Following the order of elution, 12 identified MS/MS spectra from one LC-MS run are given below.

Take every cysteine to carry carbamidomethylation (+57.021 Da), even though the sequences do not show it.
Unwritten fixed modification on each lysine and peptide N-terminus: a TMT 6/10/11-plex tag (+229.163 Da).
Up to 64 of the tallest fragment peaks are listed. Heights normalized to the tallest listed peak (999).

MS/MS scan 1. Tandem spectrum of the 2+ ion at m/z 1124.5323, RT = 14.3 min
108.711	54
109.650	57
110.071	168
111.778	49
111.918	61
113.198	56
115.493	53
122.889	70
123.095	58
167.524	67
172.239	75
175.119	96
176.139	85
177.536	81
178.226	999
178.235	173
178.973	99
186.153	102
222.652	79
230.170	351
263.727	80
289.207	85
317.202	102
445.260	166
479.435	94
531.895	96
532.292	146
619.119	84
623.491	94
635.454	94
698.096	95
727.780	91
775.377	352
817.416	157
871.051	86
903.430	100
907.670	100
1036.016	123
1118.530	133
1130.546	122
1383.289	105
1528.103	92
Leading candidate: SQSAGDQSQPTDTTHTTTR
Assignment confidence: 0.90
Calculated mass: 2247.0566 Da
Ions assigned: {"175.119": "y1", "817.416": "y7", "1130.546": "y10", "317.202": "b1", "445.260": "b2", "532.292": "b3", "775.377": "b6", "903.430": "b7", "1118.530": "b9", "289.207": "a1", "110.071": "immonium H", "230.170": "whole tag"}

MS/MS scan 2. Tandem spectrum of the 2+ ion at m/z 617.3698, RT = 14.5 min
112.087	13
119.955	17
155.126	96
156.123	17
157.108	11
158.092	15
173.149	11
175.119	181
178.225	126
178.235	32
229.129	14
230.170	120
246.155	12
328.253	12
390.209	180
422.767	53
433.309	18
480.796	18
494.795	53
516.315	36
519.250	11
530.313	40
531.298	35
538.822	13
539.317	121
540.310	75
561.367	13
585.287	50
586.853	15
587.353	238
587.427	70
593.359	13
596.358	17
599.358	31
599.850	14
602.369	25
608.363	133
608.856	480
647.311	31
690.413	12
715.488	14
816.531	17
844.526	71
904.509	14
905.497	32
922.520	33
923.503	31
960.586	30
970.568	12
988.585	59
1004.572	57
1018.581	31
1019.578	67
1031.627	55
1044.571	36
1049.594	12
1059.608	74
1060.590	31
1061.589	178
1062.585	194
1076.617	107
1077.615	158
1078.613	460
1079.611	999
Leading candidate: KQEGSAR
Assignment confidence: 0.95
Calculated mass: 1232.7243 Da
Ions assigned: {"175.119": "y1", "246.155": "y2", "390.209": "y4", "519.250": "y5", "647.311": "y6", "587.427": "b1", "715.488": "b2", "844.526": "b3", "988.585": "b5", "494.795": "b5 2+", "1059.608": "b6", "530.313": "b6 2+", "157.108": "y1-H2O", "158.092": "y1-NH3", "229.129": "y2-NH3", "970.568": "b5-H2O", "816.531": "a3", "960.586": "a5", "1031.627": "a6", "608.363": "precursor-H2O 2+", "608.856": "precursor-NH3 2+", "112.087": "immonium R-NH3", "230.170": "whole tag"}

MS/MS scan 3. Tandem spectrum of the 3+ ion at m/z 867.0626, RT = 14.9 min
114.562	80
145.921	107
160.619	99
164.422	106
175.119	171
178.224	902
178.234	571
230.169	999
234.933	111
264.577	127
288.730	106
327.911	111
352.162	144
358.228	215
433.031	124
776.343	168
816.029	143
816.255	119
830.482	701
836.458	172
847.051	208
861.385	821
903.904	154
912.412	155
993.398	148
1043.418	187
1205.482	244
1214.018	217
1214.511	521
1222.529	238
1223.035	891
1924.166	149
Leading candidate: QCEEGCPDRESGEGCSKR
Assignment confidence: 0.90
Calculated mass: 2598.1627 Da
Ions assigned: {"175.119": "y1", "836.458": "y5", "912.412": "y14 2+", "358.228": "b1", "776.343": "b4", "993.398": "b6", "1205.482": "b8", "903.904": "y14-NH3 2+", "861.385": "precursor-NH3 3+", "230.169": "whole tag"}

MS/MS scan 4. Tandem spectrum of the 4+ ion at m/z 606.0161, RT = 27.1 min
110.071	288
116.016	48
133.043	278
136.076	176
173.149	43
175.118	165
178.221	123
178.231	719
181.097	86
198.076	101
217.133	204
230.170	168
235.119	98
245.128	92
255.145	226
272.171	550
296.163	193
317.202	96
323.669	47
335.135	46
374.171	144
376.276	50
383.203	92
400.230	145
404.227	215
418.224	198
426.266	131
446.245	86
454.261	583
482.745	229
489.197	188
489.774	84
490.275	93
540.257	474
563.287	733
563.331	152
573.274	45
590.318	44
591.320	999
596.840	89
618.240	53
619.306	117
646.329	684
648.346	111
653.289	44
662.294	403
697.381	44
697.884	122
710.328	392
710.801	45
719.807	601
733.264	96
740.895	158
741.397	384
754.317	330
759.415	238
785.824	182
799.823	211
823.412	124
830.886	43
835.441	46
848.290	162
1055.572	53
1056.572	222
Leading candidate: SHHPFEDEDDCLM[Oxidation]YQPR
Assignment confidence: 0.99
Calculated mass: 2420.0364 Da
Ions assigned: {"175.118": "y1", "272.171": "y2", "400.230": "y3", "710.328": "y5", "823.412": "y6", "317.202": "b1", "454.261": "b2", "591.320": "b3", "296.163": "b3 2+", "835.441": "b5", "418.224": "b5 2+", "482.745": "b6 2+", "540.257": "b7 2+", "662.294": "b9 2+", "719.807": "b10 2+", "799.823": "b11 2+", "255.145": "y2-NH3", "383.203": "y3-NH3", "646.329": "y5-CH4SO", "759.415": "y6-CH4SO", "653.289": "b9-H2O 2+", "710.801": "b10-H2O 2+", "426.266": "a2", "217.133": "internal PF-CO", "235.119": "internal HP", "245.128": "internal PF", "374.171": "internal PFE", "489.197": "internal PFED", "618.240": "internal PFEDE", "733.264": "internal PFEDED", "110.071": "immonium H", "133.043": "immonium C(cam)", "136.076": "immonium Y", "230.170": "whole tag"}

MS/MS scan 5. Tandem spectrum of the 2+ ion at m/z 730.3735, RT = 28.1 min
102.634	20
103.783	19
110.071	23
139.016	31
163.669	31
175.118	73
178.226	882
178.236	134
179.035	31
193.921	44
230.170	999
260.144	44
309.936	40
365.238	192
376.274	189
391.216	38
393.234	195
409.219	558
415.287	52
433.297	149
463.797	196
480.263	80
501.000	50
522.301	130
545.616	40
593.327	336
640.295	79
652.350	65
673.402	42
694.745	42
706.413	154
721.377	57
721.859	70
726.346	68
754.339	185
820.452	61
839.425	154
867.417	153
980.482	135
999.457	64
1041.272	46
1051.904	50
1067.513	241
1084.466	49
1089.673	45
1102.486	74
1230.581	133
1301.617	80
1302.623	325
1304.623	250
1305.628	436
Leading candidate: YSCNICGK
Assignment confidence: 0.99
Calculated mass: 1458.7365 Da
Ions assigned: {"376.274": "y1", "433.297": "y2", "593.327": "y3", "706.413": "y4", "820.452": "y5", "980.482": "y6", "1067.513": "y7", "393.234": "b1", "480.263": "b2", "640.295": "b3", "754.339": "b4", "867.417": "b5", "1084.466": "b7", "415.287": "y2-H2O", "365.238": "a1", "726.346": "a4", "839.425": "a5", "721.859": "precursor-NH3 2+", "230.170": "whole tag"}

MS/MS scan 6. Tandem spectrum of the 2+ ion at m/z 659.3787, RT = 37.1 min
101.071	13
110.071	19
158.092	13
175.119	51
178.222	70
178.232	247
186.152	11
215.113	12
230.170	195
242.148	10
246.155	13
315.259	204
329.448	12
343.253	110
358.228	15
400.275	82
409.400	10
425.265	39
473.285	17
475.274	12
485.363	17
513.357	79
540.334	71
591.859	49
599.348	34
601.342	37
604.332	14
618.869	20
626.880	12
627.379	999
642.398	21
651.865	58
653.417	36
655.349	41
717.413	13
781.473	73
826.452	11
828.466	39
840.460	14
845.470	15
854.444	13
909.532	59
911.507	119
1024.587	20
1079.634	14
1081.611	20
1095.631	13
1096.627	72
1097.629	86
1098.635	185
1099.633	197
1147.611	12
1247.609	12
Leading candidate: IM[Oxidation]NLQQIGR
Assignment confidence: 0.90
Calculated mass: 1316.7437 Da
Ions assigned: {"175.119": "y1", "473.285": "y4", "601.342": "y5", "828.466": "y7", "343.253": "b1", "604.332": "b3", "717.413": "b4", "845.470": "b5", "158.092": "y1-NH3", "215.113": "y2-NH3", "911.507": "y8-CH4SO", "540.334": "b3-CH4SO", "653.417": "b4-CH4SO", "781.473": "b5-CH4SO", "909.532": "b6-CH4SO", "1079.634": "b8-CH4SO", "315.259": "a1", "627.379": "precursor-CH4SO 2+", "101.071": "immonium Q", "230.170": "whole tag"}

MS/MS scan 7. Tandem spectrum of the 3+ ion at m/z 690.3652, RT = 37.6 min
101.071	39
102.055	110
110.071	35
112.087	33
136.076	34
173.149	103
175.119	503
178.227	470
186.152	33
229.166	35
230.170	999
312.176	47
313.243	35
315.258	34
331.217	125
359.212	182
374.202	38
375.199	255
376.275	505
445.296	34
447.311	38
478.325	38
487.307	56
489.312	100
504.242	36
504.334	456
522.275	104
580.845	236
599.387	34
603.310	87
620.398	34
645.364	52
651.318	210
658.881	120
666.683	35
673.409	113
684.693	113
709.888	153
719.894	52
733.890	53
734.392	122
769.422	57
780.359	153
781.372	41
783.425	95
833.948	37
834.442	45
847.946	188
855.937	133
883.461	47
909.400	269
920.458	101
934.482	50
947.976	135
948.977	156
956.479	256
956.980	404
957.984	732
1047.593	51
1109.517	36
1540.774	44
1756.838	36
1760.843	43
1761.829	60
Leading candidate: EYEEEISKVEAER
Assignment confidence: 0.99
Calculated mass: 2068.0730 Da
Ions assigned: {"175.119": "y1", "375.199": "y3", "504.242": "y4", "603.310": "y5", "1047.593": "y7", "580.845": "y8 2+", "645.364": "y9 2+", "709.888": "y10 2+", "855.937": "y12 2+", "359.212": "b1", "522.275": "b2", "651.318": "b3", "780.359": "b4", "909.400": "b5", "1109.517": "b7", "733.890": "b8 2+", "783.425": "b9 2+", "847.946": "b10 2+", "883.461": "b11 2+", "947.976": "b12 2+", "331.217": "a1", "684.693": "precursor-NH3 3+", "673.409": "internal SKVE", "102.055": "immonium E", "112.087": "immonium R-NH3", "136.076": "immonium Y", "230.170": "whole tag"}

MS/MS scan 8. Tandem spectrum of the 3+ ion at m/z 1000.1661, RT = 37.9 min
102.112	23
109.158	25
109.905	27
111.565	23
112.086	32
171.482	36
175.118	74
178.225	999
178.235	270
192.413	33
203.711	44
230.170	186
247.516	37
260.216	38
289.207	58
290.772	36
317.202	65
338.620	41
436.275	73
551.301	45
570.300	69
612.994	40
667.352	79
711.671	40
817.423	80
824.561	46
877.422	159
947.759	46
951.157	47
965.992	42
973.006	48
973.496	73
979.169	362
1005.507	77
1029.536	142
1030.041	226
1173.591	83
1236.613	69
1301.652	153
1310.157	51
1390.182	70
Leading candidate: SFSM[Oxidation]QDLTTIRGDGAPAPSGPPPPGSGR
Assignment confidence: 0.90
Calculated mass: 2997.4817 Da
Ions assigned: {"175.118": "y1", "570.300": "y6", "667.352": "y7", "1005.507": "y11", "1173.591": "y13", "1301.652": "y15", "973.006": "y21 2+", "1029.536": "y22 2+", "317.202": "b1", "551.301": "b3", "877.422": "b6-CH4SO", "289.207": "a1", "436.275": "a2", "112.086": "immonium R-NH3", "230.170": "whole tag", "1030.041": "y22 2+ 13C"}

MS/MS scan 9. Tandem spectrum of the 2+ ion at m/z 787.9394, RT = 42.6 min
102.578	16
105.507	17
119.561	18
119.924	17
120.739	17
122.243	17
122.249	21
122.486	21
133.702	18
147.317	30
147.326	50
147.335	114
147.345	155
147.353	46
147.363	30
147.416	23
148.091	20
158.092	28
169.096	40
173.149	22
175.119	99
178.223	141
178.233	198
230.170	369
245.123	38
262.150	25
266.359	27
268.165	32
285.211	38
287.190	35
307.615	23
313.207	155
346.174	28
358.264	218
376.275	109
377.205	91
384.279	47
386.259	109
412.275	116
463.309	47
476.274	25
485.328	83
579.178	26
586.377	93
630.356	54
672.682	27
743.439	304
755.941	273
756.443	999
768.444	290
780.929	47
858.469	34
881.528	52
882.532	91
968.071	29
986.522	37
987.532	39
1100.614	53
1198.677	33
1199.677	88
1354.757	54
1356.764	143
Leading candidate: M[Oxidation]VIQDIPAVTSR
Assignment confidence: 0.90
Calculated mass: 1573.8701 Da
Ions assigned: {"175.119": "y1", "262.150": "y2", "630.356": "y6", "743.439": "y7", "858.469": "y8", "986.522": "y9", "1198.677": "y11", "377.205": "b1", "476.274": "b2", "158.092": "y1-NH3", "245.123": "y2-NH3", "346.174": "y3-NH3", "412.275": "b2-CH4SO", "768.444": "b5-CH4SO", "881.528": "b6-CH4SO", "755.941": "precursor-CH4SO 2+", "230.170": "whole tag", "987.532": "y9 13C"}

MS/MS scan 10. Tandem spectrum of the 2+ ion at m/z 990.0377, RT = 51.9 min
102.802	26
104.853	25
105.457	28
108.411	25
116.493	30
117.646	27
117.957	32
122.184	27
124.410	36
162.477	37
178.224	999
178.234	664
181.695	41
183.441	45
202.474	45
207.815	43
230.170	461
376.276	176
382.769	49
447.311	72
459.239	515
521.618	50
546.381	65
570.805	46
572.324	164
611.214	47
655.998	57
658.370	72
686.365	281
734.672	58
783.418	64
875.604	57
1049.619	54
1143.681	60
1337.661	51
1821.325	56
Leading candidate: NDLNPM[Oxidation]FLDQVAK
Assignment confidence: 0.99
Calculated mass: 1978.0599 Da
Ions assigned: {"376.276": "y1", "447.311": "y2", "546.381": "y3", "1049.619": "y7", "459.239": "b2", "572.324": "b3", "686.365": "b4", "783.418": "b5", "658.370": "a4", "230.170": "whole tag"}

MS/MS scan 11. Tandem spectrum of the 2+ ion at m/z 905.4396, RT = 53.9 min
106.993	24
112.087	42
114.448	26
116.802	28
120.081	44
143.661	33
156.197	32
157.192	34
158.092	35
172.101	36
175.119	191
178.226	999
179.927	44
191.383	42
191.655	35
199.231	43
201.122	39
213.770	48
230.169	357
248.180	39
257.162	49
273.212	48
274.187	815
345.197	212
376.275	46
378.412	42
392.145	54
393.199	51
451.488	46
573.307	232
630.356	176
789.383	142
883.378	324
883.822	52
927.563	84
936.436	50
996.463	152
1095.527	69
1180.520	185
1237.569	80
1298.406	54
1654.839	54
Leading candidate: DLDSEFEDLAGDVR
Assignment confidence: 0.99
Calculated mass: 1808.8631 Da
Ions assigned: {"175.119": "y1", "274.187": "y2", "630.356": "y6", "1237.569": "y11", "345.197": "b1", "573.307": "b3", "789.383": "b5", "1180.520": "b8", "158.092": "y1-NH3", "257.162": "y2-NH3", "392.145": "internal FED", "112.087": "immonium R-NH3", "120.081": "immonium F", "230.169": "whole tag"}

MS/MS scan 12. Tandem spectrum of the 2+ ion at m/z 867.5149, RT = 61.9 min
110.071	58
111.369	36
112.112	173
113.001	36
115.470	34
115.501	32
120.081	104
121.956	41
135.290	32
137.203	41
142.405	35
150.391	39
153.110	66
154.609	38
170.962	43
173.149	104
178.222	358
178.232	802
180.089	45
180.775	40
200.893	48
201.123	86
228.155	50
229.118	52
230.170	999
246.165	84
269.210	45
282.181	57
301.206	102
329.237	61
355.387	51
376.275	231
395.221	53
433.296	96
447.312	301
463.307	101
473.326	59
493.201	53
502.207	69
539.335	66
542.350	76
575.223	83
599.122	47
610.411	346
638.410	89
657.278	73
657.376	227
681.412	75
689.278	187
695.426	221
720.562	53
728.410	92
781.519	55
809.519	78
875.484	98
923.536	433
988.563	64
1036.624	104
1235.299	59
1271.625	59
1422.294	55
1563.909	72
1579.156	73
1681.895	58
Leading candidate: ALQDAFLAIDAK
Assignment confidence: 0.99
Calculated mass: 1733.0129 Da
Ions assigned: {"376.275": "y1", "447.312": "y2", "539.335": "y8 2+", "301.206": "b1", "542.350": "b3", "657.376": "b4", "728.410": "b5", "875.484": "b6", "988.563": "b7", "120.081": "immonium F", "230.170": "whole tag"}

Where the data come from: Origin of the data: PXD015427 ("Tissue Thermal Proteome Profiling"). Material from Rattus norvegicus was analysed. The peptides result from digestion with trypsin. Precursors were fragmented using HCD; instrument: Q Exactive.